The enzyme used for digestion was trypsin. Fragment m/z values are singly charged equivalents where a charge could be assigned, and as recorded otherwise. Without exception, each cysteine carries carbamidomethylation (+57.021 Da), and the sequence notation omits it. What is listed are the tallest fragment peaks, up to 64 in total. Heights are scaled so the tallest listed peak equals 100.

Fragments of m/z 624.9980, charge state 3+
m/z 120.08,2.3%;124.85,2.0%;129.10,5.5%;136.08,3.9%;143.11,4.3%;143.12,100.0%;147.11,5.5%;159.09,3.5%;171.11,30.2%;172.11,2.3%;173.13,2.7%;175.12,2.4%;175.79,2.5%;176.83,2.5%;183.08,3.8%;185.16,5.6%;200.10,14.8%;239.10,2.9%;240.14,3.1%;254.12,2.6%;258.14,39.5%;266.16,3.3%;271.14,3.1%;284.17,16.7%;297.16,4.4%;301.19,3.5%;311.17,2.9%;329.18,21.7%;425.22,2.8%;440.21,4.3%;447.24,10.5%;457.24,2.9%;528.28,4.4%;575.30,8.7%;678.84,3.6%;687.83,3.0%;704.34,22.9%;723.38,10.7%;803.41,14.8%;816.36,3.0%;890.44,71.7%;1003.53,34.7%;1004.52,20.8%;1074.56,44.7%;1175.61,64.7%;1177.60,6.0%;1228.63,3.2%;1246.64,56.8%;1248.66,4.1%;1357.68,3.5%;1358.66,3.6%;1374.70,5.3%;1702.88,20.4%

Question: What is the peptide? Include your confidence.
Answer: {"AVSGLAQATALSVEQYHK": "secure"}

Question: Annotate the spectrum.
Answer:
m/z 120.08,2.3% [unknown];124.85,2.0% [unknown];129.10,5.5% [y1-H2O];136.08,3.9% [imm. Y];143.11,4.3% [unknown];143.12,100.0% [a2];147.11,5.5% [y1];159.09,3.5% [unknown];171.11,30.2% [b2];172.11,2.3% [int(AQ-CO)];173.13,2.7% [unknown];175.12,2.4% [unknown];175.79,2.5% [unknown];176.83,2.5% [unknown];183.08,3.8% [unknown];185.16,5.6% [unknown];200.10,14.8% [int(AQ)];239.10,2.9% [unknown];240.14,3.1% [b3-H2O];254.12,2.6% [unknown];258.14,39.5% [b3];266.16,3.3% [unknown];271.14,3.1% [int(AQA)];284.17,16.7% [y2];297.16,4.4% [b4-H2O];301.19,3.5% [unknown];311.17,2.9% [unknown];329.18,21.7% [int(SGLA)];425.22,2.8% [unknown];440.21,4.3% [unknown];447.24,10.5% [y3];457.24,2.9% [unknown];528.28,4.4% [unknown];575.30,8.7% [y4];678.84,3.6% [y12-H2O++];687.83,3.0% [unknown];704.34,22.9% [y5];723.38,10.7% [y13++];803.41,14.8% [y6];816.36,3.0% [unknown];890.44,71.7% [y7];1003.53,34.7% [y8];1004.52,20.8% [unknown];1074.56,44.7% [y9];1175.61,64.7% [y10];1177.60,6.0% [unknown];1228.63,3.2% [y11-H2O];1246.64,56.8% [y11];1248.66,4.1% [unknown];1357.68,3.5% [y12-NH3];1358.66,3.6% [unknown];1374.70,5.3% [y12];1702.88,20.4% [y16]

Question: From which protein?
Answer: Protein FAM114A2 (LOC113506397, A0A7E5WXM5, Trichoplusia ni), residues 466 to 483.

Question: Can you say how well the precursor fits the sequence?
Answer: Referenced to the computed m/z of 624.9987, the error is -1.0 ppm.

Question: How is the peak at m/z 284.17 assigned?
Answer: The peak at m/z 284.17 belongs to y2, i.e. the last 2 residues (HK), charge 1+.